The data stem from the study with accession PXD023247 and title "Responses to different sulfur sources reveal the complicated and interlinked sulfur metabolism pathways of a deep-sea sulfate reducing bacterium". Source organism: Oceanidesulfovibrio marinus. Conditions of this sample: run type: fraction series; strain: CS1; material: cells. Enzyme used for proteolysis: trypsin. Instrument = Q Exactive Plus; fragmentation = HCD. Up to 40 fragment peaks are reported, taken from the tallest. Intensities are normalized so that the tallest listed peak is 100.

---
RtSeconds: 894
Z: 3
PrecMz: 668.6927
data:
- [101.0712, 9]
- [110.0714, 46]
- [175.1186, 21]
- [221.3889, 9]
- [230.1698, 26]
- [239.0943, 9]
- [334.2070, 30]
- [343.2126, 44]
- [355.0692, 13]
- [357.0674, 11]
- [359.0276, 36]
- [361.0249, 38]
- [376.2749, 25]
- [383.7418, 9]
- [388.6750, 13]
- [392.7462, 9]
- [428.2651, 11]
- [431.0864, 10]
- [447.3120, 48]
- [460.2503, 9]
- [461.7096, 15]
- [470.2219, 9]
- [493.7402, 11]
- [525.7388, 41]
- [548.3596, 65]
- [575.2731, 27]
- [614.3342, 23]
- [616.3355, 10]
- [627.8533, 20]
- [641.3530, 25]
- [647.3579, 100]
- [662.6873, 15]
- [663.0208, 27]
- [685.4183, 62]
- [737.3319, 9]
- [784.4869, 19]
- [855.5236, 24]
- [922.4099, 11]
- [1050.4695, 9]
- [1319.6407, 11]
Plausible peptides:
1. [+229.1629]-DGSM[+15.9949]TGQQVAVHTAK[+229.1629]: high, 99%
PTMs: a TMT 6/10/11-plex tag on the N-terminus, oxidation on M4 and a TMT 6/10/11-plex tag on K15 | Chemical formula: C78[13C]8H144N22[15N]2O28S | Theoretical neutral mass: 2003.0512 Da | Error: +2.5 ppm | Share of listed intensity explained: 64% | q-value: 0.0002 | Order not fixed by the main ion series: D1-T5, G6-Q7
Fragment matches:
101.0712,imm Q
110.0714,imm H
230.1698,cleaved tag
334.2070,y4-H2O++
343.2126,y4++
376.2749,y1
383.7418,y5-H2O++
392.7462,y5++
428.2651,y6++
447.3120,y2
548.3596,y3
647.3579,parent-CH4SO+++
662.6873,parent-H2O+++
663.0208,parent-H2O+++ 13C
685.4183,y4
737.3319,b5
784.4869,y5
855.5236,y6
922.4099,b7
1050.4695,b8
1319.6407,b11